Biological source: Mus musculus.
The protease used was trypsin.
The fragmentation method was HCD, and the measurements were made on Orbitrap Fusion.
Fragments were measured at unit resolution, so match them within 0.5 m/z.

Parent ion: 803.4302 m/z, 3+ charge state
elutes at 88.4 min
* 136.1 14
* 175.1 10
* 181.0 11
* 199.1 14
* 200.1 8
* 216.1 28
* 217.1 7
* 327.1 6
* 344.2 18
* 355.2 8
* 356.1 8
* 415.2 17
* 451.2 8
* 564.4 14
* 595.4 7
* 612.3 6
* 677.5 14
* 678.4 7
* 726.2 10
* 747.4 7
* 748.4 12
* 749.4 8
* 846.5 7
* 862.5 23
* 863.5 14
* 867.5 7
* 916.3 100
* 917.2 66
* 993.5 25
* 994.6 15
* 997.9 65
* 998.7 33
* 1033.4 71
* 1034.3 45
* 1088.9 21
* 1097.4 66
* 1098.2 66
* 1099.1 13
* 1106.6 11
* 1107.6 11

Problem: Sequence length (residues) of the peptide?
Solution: Residues: 20.

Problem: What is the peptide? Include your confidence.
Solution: SQQAYPTREQLLMNALLYLR
Probability correct: 99%

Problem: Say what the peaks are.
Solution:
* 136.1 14 [immonium Y]
* 175.1 10 [y1]
* 181.0 11 [unassigned]
* 199.1 14 [unassigned]
* 200.1 8 [unassigned]
* 216.1 28 [b2]
* 217.1 7 [unassigned]
* 327.1 6 [b3-NH3]
* 344.2 18 [b3]
* 355.2 8 [unassigned]
* 356.1 8 [unassigned]
* 415.2 17 [b4]
* 451.2 8 [y3]
* 564.4 14 [y4]
* 595.4 7 [b10^2+]
* 612.3 6 [unassigned]
* 677.5 14 [y5]
* 678.4 7 [y5 M+1]
* 726.2 10 [unassigned]
* 747.4 7 [unassigned]
* 748.4 12 [y6]
* 749.4 8 [unassigned]
* 846.5 7 [unassigned]
* 862.5 23 [y7]
* 863.5 14 [y7 M+1]
* 867.5 7 [y14^2+]
* 916.3 100 [y15^2+]
* 917.2 66 [unassigned]
* 993.5 25 [y8]
* 994.6 15 [y8 M+1]
* 997.9 65 [y16^2+]
* 998.7 33 [unassigned]
* 1033.4 71 [y17^2+]
* 1034.3 45 [unassigned]
* 1088.9 21 [unassigned]
* 1097.4 66 [y18^2+]
* 1098.2 66 [unassigned]
* 1099.1 13 [unassigned]
* 1106.6 11 [y9]
* 1107.6 11 [unassigned]

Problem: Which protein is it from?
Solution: Midasin (Mdn1, A2ANY6), residues 3479 to 3498.

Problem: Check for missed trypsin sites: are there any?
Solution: 1 skipped, after R8.

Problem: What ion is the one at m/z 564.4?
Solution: That's y4 at m/z 564.4, in other words the last 4 residues (LYLR), charge 1+.